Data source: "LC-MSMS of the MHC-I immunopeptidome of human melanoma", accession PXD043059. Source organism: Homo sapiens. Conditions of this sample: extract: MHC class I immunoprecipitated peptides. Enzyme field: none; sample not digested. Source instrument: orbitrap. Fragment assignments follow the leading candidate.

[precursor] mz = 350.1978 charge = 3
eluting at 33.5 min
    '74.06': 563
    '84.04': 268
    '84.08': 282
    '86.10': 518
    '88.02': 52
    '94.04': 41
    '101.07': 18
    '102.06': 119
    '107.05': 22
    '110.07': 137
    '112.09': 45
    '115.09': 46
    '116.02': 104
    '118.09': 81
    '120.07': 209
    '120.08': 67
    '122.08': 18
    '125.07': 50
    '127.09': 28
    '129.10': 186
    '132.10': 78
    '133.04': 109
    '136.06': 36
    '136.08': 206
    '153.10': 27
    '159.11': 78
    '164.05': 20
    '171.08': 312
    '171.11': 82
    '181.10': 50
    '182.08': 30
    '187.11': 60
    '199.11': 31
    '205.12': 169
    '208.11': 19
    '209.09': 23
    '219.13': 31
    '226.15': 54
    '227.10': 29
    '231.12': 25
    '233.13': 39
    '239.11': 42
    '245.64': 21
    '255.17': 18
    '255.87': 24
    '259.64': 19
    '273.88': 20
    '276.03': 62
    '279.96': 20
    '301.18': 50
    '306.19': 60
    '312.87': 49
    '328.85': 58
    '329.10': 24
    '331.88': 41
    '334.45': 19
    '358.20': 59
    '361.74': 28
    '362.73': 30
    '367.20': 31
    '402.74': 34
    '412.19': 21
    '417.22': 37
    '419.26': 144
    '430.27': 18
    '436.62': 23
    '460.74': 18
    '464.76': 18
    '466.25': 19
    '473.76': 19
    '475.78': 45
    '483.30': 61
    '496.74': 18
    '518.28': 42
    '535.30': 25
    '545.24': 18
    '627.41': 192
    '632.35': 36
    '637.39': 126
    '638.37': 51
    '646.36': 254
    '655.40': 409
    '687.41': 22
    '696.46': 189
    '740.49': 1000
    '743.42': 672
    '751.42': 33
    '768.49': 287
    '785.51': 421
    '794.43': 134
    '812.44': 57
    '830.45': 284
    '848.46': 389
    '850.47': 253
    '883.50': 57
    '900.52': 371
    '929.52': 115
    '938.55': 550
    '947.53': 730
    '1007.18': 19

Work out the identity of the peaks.
947.53	y8+
84.08	imm(K-NH3)
850.47	y7+
136.08	imm(Y)
205.12	y2+
929.52	y8-H2O+
171.11	a2+
118.09	y1+
187.11	y2-H2O+
181.10	b2-H2O+
112.09	imm(R-NH3)
518.28	b4+
417.22	y7-NH3++
199.11	b2+
687.41	y6+
466.25	b8++
259.64	b4++
430.27	y4+

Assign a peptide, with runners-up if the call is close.
  TPYRTPKSV (high, 99%)

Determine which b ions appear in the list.
b2, b4 and b8.